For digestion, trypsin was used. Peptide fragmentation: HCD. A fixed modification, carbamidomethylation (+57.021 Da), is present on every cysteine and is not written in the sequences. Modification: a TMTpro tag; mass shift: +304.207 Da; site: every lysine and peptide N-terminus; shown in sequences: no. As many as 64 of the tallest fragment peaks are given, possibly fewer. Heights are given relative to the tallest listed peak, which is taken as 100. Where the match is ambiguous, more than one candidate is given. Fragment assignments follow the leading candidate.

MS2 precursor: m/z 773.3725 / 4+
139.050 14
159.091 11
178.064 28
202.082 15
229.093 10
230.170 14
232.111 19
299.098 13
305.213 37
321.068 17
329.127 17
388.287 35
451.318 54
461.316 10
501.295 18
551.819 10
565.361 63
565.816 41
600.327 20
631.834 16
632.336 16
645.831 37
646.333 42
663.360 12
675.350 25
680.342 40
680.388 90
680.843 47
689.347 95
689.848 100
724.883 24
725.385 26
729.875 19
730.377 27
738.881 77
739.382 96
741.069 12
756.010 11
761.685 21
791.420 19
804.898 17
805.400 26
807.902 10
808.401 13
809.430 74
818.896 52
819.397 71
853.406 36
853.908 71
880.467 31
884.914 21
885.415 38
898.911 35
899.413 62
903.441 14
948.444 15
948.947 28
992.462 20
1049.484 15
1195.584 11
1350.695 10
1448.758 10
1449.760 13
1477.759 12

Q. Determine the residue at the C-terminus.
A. Lysine, K.

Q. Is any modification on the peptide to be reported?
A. No, there is none to report.

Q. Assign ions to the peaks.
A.
m/z 159.091: immonium W
m/z 202.082: int. SN
m/z 229.093: int. NN
m/z 305.213: tag ion
m/z 321.068: int. CC
m/z 451.318: y1
m/z 461.316: b1
m/z 501.295: b6 2+
m/z 565.361: y2
m/z 565.816: b7 2+
m/z 645.831: b8 2+
m/z 646.333: b8 2+ M+1
m/z 663.360: y3-NH3
m/z 680.342: b9-H2O 2+
m/z 680.388: y3
m/z 680.843: b9-H2O 2+ M+1
m/z 689.347: b9 2+
m/z 689.848: b9 2+ M+1
m/z 729.875: b10-H2O 2+
m/z 730.377: b10-H2O 2+ M+1
m/z 738.881: b10 2+
m/z 739.382: b10 2+ M+1
m/z 791.420: y4-H2O
m/z 809.430: y4
m/z 818.896: b11 2+
m/z 819.397: b11 2+ M+1
m/z 880.467: y5
m/z 898.911: b12 2+
m/z 899.413: b12 2+ M+1
m/z 948.444: b13 2+
m/z 948.947: b13 2+ M+1
m/z 1195.584: y8

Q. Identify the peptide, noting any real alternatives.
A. RPIGSWECSVCCVSNNAEDNK (firm)

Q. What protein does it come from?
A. Nuclear pore complex protein Nup153 (NUP153, P49790), residues 792 to 812.